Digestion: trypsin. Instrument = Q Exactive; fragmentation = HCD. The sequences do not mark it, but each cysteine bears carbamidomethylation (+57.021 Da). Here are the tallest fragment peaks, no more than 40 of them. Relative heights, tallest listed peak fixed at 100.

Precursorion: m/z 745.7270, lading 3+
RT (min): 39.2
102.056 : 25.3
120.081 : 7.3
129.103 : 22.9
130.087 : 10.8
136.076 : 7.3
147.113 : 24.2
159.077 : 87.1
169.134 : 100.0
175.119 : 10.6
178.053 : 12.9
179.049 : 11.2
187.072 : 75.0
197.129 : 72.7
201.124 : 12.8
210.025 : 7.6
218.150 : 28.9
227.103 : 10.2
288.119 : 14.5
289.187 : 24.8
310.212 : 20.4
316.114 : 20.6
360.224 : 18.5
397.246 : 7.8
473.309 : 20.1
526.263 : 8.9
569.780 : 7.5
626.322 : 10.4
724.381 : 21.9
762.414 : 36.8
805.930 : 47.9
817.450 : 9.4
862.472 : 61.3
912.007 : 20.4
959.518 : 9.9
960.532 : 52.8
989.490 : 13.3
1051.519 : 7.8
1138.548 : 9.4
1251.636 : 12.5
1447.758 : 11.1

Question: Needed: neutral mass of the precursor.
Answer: 2234.159 Da. Working: subtract the proton mass 1.00728 from the m/z, then multiply by 3.

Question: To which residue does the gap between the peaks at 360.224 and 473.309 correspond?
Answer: The match is leucine or isoleucine (L/I): gap 113.085, residue mass 113.084.

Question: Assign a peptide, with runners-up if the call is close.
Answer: DAEPVLSPVRPDAASAADIAAAK
Posterior probability: 0.99

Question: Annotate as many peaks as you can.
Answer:
ion	m/z
imm E	102.056
y(1)-H2O	129.103
y(1)-NH3	130.087
y(1)	147.113
a(2)	159.077
int(PV-CO)	169.134
b(2)	187.072
int(PV)	197.129
y(2)-NH3	201.124
y(2)	218.150
int(EP)	227.103
a(3)	288.119
y(3)	289.187
int(PVL)	310.212
b(3)	316.114
y(4)	360.224
int(PVLS)	397.246
y(5)	473.309
y(16) 2+	762.414
y(17) 2+	805.930
y(9)	817.450
y(18) 2+	862.472
y(19) 2+	912.007
y(11)	959.518
y(20) 2+	960.532

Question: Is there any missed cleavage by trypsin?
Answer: Missed cleavages: none.